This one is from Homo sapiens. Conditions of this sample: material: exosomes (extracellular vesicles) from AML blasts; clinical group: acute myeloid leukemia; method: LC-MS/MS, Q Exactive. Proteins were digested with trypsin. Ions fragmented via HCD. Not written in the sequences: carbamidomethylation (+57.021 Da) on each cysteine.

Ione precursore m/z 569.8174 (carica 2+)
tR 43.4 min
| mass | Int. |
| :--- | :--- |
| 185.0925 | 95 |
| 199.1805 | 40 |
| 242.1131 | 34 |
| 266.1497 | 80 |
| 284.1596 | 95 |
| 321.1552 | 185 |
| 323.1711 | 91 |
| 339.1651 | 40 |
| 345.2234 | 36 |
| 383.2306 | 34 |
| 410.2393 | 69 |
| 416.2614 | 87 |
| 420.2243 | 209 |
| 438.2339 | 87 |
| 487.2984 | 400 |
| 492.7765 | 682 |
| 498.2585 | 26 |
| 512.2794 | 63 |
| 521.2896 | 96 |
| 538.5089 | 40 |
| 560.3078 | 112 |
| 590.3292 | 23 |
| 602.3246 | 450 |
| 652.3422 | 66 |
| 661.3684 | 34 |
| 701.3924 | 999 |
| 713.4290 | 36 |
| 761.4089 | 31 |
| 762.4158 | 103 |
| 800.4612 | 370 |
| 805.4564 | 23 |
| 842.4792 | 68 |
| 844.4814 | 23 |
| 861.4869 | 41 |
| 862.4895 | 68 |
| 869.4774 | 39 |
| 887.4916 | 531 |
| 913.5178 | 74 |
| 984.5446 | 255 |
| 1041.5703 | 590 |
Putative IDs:
  PGPSVVDAAGLR, probability 0.99
Mods: none; Elemental formula: C49H83N15O16; Monoisotopic mass: 1137.6142 Da; Share of listed intensity explained: 86%; Bonds covered: 9 of 11; Organism: Homo sapiens; Measured neutral mass: 1137.620 Da; Residues the ladder does not order: G10-R12
Peak identities:
185.0925 → int PS
242.1131 → int GPS
266.1497 → int PSV-H2O
284.1596 → int PSV
321.1552 → b4-H2O+
339.1651 → b4+
345.2234 → y3+
383.2306 → int PSVV
410.2393 → a5+
416.2614 → y4+
420.2243 → b5-H2O+
438.2339 → b5+
487.2984 → y5+
492.7765 → y10++
498.2585 → int PSVVD
512.2794 → y11-H2O++
521.2896 → y11++
602.3246 → y6+
701.3924 → y7+
800.4612 → y8+
869.4774 → y9-H2O+
887.4916 → y9+
984.5446 → y10+
1041.5703 → y11+